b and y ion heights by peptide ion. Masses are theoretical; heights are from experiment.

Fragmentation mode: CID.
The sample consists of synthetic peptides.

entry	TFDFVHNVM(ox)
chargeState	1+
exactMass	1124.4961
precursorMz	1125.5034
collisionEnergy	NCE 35
Peak m/z,relative abundance,Annotation
364.1503,0.01,b3
379.1646,0.01,y3
516.2235,0.22,y4
610.2871,0.02,b5
615.2919,0.04,y5
747.3461,0.24,b6
762.3604,0.09,y6
861.3890,0.42,b7
877.3873,0.04,y7
960.4574,1.00,b8

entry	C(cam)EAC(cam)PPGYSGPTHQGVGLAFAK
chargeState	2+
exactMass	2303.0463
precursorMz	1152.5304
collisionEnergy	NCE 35
Peak m/z,relative abundance,Annotation
361.1176,0.03,b3
365.2183,0.01,y3
436.2554,0.03,y4
521.1483,0.04,b4
606.3610,0.09,y6
618.2010,0.02,b5
705.4294,0.02,y7
715.2538,0.01,b6
762.4509,0.05,y8
771.8087,0.02,b14++
795.4072,0.05,y16++
843.9335,0.06,y17++
878.3643,0.02,b17++
890.5094,0.05,y9
892.4600,1.00,y18++
934.9064,0.02,b18++
935.3386,0.07,b8
970.4249,0.04,b19++
972.4753,0.21,y19++
1007.9938,0.08,y20++
1022.3706,0.06,b9
1027.5684,0.05,y10
1043.9591,0.05,b20++
1072.5151,0.02,y21++
1079.3921,0.08,b10
1128.6160,0.01,y11
1225.6688,0.04,y12
1282.6902,0.11,y13
1369.7223,0.18,y14
1414.5514,0.21,b13
1532.7856,0.02,y15
1542.6100,0.03,b14
1589.8070,0.04,y16
1686.8599,0.06,y17
1698.7000,0.07,b16
1783.9126,0.26,y18
1868.8054,0.03,b18
1939.8425,0.04,b19
1943.9432,0.02,y19

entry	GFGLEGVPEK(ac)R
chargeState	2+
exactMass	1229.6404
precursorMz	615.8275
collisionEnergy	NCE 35
Peak m/z,relative abundance,Annotation
262.1186,0.03,b3
345.2245,0.02,y2
375.2027,0.03,b4
428.7298,0.01,y7++
485.2718,0.01,y8++
504.2453,0.08,b5
513.7825,0.02,y9++
528.7717,0.04,b10++
561.2667,0.03,b6
571.3198,1.00,y4
660.3351,0.36,b7
670.3882,0.05,y5
727.4097,0.25,y6
856.4523,0.17,y7
886.4305,0.01,b9
1026.5579,0.01,y9
1056.5360,0.02,b10

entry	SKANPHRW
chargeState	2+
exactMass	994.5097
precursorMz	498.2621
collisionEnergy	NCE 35
Peak m/z,relative abundance,Annotation
201.1108,0.04,b4++
205.0972,0.04,y1
216.1343,0.22,b2
287.1714,0.10,b3
298.1586,0.07,y4++
355.1801,0.03,y5++
361.1983,0.31,y2
390.6986,0.14,y6++
396.2172,0.77,b7++
401.2143,0.21,b4
454.7461,0.14,y7++
595.3099,1.00,y4
635.3260,0.13,b6
709.3528,0.40,y5
780.3900,0.81,y6
791.4271,0.06,b7

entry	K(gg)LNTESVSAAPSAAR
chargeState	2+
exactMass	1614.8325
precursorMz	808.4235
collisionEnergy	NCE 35
Peak m/z,relative abundance,Annotation
246.1561,0.01,y2
317.1932,0.02,y3
356.2292,0.12,b2
404.2252,0.03,y4
470.2722,0.08,b3
501.2780,1.00,y5
571.3198,0.06,b4
572.3151,0.52,y6
573.7911,0.08,y12++
643.3522,0.20,y7
687.3546,0.02,y14++
700.3624,0.24,b5
730.3842,0.68,y8
787.3945,0.08,b6
829.4526,0.17,y9
886.4629,0.27,b7
916.4847,0.50,y10
973.4949,0.09,b8
1044.5320,0.25,b9
1045.5272,0.24,y11
1115.5691,0.60,b10
1146.5750,0.20,y12
1212.6219,0.02,b11
1260.6179,0.41,y13
1299.6539,0.02,b12
1370.6910,0.02,b13
1373.7019,0.02,y14
1441.7281,0.04,b14

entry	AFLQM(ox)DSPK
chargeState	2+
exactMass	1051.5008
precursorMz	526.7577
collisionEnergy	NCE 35
Peak m/z,relative abundance,Annotation
219.1128,0.32,b2
244.1656,0.13,y2
331.1976,0.13,y3
332.1969,0.15,b3
361.1629,0.03,y6++
417.7049,1.00,y7++
446.2245,0.09,y4
460.2554,0.04,b4
491.2391,0.22,y8++
593.2599,0.27,y5
607.2908,0.05,b5
721.3185,0.59,y6
722.3178,0.26,b6
809.3498,0.14,b7
834.4026,0.77,y7
906.4026,0.02,b8

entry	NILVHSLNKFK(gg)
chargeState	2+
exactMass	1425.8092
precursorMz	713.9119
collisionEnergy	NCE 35
Peak m/z,relative abundance,Annotation
228.1343,0.12,b2
261.1557,0.21,y1
332.6925,0.01,b6++
341.2183,0.43,b3
382.2267,0.01,y5++
408.2242,0.30,y2
440.2867,0.14,b4
446.2560,0.01,b8++
494.2722,0.25,y7++
510.3035,0.09,b9++
536.3191,0.16,y3
543.8063,0.16,y8++
577.3456,0.26,b5
583.8376,0.05,b10++
600.3484,0.37,y9++
650.3621,0.25,y4
656.8904,0.43,y10++
664.3777,0.15,b6
763.4461,0.21,y5
777.4617,0.08,b7
850.4781,0.57,y6
891.5047,0.12,b8
987.5370,1.00,y7
1019.5997,0.18,b9
1086.6055,0.28,y8
1166.6681,0.10,b10
1199.6896,0.10,y9

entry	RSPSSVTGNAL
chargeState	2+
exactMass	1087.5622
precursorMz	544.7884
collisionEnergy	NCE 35
Peak m/z,relative abundance,Annotation
203.1390,0.03,y2
244.1404,0.03,b2
374.2034,0.02,y4
428.2252,0.02,b4
443.7225,0.07,b9++
475.2511,0.13,y5
479.2411,1.00,b10++
515.2573,0.02,b5
614.3256,0.23,b6
715.3734,0.09,b7
772.3948,0.02,b8
845.4363,0.03,y9
886.4377,0.08,b9
957.4749,0.03,b10

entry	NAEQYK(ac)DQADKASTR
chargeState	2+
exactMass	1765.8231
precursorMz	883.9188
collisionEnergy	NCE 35
Peak m/z,relative abundance,Annotation
276.1666,0.03,y2
315.1299,0.08,b3
363.1987,0.29,y3
374.7010,0.01,y7++
434.2358,0.33,y4
438.7303,0.01,y8++
443.1885,0.11,b4
545.7437,0.04,b9++
562.3307,1.00,y5
581.2966,0.04,y10++
606.2518,0.15,b5
662.8282,0.22,y11++
677.3577,0.37,y6
702.8231,0.02,b12++
726.8575,0.39,y12++
746.3392,0.02,b13++
748.3948,0.34,y7
776.3574,0.18,b6
791.3788,0.60,y13++
796.8630,0.02,b14++
826.8973,0.30,y14++
876.4534,0.87,y8
891.3843,0.07,b7
991.4803,0.81,y9
1019.4429,0.08,b8
1090.4800,0.14,b9
1161.5858,0.66,y10
1205.5070,0.32,b10
1324.6492,0.55,y11
1333.6019,0.06,b11
1404.6390,0.21,b12
1452.7078,0.08,y12
1491.6710,0.05,b13
1581.7504,0.03,y13
1592.7188,0.05,b14

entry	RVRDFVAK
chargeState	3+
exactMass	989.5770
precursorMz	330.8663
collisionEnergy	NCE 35
Peak m/z,relative abundance,Annotation
147.1128,0.07,y1
206.6426,0.02,b3++
218.1499,0.02,y2
256.1768,0.01,b2
264.1561,0.26,b4++
317.2183,0.02,y3
337.6903,0.04,b5++
387.2245,0.21,b6++
422.7430,1.00,b7++
464.2867,0.03,y4

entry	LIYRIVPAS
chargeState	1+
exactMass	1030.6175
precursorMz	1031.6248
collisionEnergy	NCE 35
Peak m/z,relative abundance,Annotation
373.2082,0.04,y4
390.2387,0.06,b3
546.3398,0.76,b4
642.3933,0.55,y6
659.4239,0.34,b5
758.4923,0.67,b6
805.4567,0.12,y7
855.5451,0.05,b7
918.5407,0.03,y8
926.5822,1.00,b8

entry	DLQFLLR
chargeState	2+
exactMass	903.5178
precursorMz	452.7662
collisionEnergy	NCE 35
Peak m/z,relative abundance,Annotation
175.1190,0.11,y1
229.1183,0.28,b2
288.2030,0.25,y2
338.7107,0.61,y5++
357.1768,0.27,b3
395.2527,0.04,y6++
401.2871,0.20,y3
504.2453,0.12,b4
548.3555,1.00,y4
617.3293,0.16,b5
676.4141,0.70,y5
730.4134,0.13,b6

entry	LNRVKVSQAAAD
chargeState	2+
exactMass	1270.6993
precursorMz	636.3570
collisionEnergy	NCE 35
Peak m/z,relative abundance,Annotation
205.0819,0.04,y2
347.1561,0.10,y4
355.7372,0.03,b6++
384.2354,0.13,b3
463.2825,0.13,b8++
475.2147,0.16,y5
483.3038,0.25,b4
498.8011,0.51,b9++
522.7935,0.78,y10++
534.3196,0.67,b10++
562.2467,0.27,y6
569.8382,1.00,b11++
579.8149,0.68,y11++
611.3987,0.56,b5
661.3151,0.05,y7
710.4672,0.53,b6
789.4101,0.06,y8
797.4992,0.07,b7
888.4785,0.08,y9
925.5578,0.15,b8
996.5949,0.07,b9
1044.5796,0.07,y10
1067.6320,0.01,b10